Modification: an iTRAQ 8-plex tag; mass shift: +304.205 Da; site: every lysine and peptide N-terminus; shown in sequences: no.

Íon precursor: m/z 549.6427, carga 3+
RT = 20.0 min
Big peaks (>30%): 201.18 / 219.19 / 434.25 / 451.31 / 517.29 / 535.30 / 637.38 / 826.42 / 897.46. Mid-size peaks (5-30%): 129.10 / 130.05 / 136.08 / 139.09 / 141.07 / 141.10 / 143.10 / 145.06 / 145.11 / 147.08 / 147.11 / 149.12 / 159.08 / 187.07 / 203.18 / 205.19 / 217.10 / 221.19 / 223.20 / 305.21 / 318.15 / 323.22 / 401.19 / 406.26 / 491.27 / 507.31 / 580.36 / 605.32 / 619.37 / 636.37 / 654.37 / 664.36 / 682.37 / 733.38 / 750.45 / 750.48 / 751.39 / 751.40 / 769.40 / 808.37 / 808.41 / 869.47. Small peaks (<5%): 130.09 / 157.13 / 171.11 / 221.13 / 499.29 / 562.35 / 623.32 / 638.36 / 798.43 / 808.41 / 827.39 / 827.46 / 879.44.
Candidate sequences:
1. ETFSGALGEK, 0.99
Mods: only the fixed ones; Monoisotopic mass: 1645.9137 Da; Error: -4.5 ppm; Share of listed intensity explained: 65%; Bonds covered: 9 of 9; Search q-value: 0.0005; Protein match: Pyruvate/ketoisovalerate oxidoreductases common subunit gamma (TEU_01685, A0A097QRP2); Species: Thermococcus eurythermalis; Order taken from the database: none
Annotated peaks: 434.25 -> b1; 826.42 -> b5; 637.38 -> y3; 535.30 -> b2; 897.46 -> b6; 451.31 -> y1; 517.29 -> b2-H2O; 869.47 -> a6; 682.37 -> b3; 808.41 -> b5-H2O; 305.21 -> cleaved tag; 664.36 -> b3-H2O; 654.37 -> a3; 580.36 -> y2; 769.40 -> b4; 507.31 -> a2; 159.08 -> GE-CO internal; 750.45 -> y4; 406.26 -> a1; 751.40 -> b4-H2O; 145.06 -> SG internal; 619.37 -> y3-H2O; 187.07 -> GE internal; 562.35 -> y2-H2O; 798.43 -> a5; 171.11 -> LG internal; 879.44 -> b6-H2O

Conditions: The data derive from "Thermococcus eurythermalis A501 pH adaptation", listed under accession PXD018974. This one is from Thermococcus eurythermalis. Protease: trypsin. Mass spectrometer used: TripleTOF 5600.